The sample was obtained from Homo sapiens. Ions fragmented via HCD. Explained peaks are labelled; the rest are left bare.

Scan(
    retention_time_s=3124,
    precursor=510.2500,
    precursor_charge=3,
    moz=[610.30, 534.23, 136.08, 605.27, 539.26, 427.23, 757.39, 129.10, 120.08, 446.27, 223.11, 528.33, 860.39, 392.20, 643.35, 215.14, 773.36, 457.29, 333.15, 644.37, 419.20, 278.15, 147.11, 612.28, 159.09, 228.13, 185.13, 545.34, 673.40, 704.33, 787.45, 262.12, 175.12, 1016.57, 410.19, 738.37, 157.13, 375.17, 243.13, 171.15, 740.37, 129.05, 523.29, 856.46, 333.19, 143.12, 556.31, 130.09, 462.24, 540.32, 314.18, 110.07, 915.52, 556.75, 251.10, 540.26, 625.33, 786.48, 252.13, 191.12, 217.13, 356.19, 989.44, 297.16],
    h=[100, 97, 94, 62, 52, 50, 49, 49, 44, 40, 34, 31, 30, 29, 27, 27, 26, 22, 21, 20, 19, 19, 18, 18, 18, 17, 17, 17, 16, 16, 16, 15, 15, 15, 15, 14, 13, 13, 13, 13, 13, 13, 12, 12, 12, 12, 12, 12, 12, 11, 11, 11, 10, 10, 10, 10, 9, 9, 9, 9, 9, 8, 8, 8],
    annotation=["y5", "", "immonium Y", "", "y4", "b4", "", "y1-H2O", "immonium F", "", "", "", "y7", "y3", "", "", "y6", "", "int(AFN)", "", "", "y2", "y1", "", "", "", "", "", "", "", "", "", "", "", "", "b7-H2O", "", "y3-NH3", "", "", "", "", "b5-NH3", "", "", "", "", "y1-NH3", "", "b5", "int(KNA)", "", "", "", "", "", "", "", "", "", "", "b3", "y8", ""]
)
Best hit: [+42.0106]-AKNALESYAFNMK
Estimated probability: 99%
Calculated mass: 1527.7392 Da
Bonds covered: 10 of 12
Neutral mass: 1527.728 Da